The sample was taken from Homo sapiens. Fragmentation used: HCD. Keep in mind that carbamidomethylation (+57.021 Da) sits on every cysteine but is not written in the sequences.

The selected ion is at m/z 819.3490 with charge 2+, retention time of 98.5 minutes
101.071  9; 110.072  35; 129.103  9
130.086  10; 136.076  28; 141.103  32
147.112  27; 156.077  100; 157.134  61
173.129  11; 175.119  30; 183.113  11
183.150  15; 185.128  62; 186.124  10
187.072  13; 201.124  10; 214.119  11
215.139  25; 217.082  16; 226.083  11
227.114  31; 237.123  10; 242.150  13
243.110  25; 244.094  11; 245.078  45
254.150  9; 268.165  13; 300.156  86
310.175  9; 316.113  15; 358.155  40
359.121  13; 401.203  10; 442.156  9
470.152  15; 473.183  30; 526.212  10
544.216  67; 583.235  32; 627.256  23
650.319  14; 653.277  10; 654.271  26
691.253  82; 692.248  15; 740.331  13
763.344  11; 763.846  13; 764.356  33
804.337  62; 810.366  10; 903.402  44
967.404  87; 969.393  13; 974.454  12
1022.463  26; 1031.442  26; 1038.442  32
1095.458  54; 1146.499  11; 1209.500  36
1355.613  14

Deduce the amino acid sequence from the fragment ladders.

A neutral mass of 1636.683 Da follows from the precursor at m/z 819.3490 with charge 2+.

The y series is read from the C-terminus and starts from water plus a proton (19.018):
y1 156.077: +137.059 = H
y2 227.114: +71.037 = A
y3 358.155: +131.041 = M
y4 473.183: +115.028 = D
y5 544.216: +71.033 = A
y6 691.253: +147.037 = M(+15.99)
y7 804.337: +113.084 = L/I
y8 967.404: +163.067 = Y
y9 1038.442: +71.038 = A
y10 1095.458: +57.016 = G
y11 1209.500: +114.042 = N
Delta (MH+ - last y): 428.19 = a gap that this step does not resolve

b series, N-terminal end first, starting from the mass of a proton (1.007):
b2 185.128: +184.121 = perhaps A + L/I (order unknown)
b3 300.156: +115.028 = D

b 300.156 plus y 1209.500 differs from the neutral mass plus two protons by 129.04 = E

Combined: <184.121>DENGAYLM(ox)ADMAH. These steps give only the mass of each gap. Leu and Ile weigh the same, so both are written L.

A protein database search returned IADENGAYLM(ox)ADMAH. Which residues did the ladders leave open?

Gap 184.121 -> IA (184.121)
Total: 1636.686 Da calculated, 1636.683 Da from the precursor.

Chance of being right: 99%
Interpreted peaks: 156.077: y1, 227.114: y2, 358.155: y3, 473.183: y4, 544.216: y5, 691.253: y6, 804.337: y7, 967.404: y8, 1038.442: y9, 1095.458: y10, 1209.500: y11, 185.128: b2, 300.156: b3, 627.256: y6-CH4SO, 903.402: y8-CH4SO, 526.212: b5-NH3, 583.235: b6-NH3, 654.271: b7-NH3, 157.134: a2, 187.072: int. AD, 217.082: int. DE-CO, 226.083: int. EN-H2O, 243.110: int. NGA, 244.094: int. EN, 245.078: int. DE, 316.113: int. ADE, 359.121: int. DEN, 110.072: imm H, 136.076: imm Y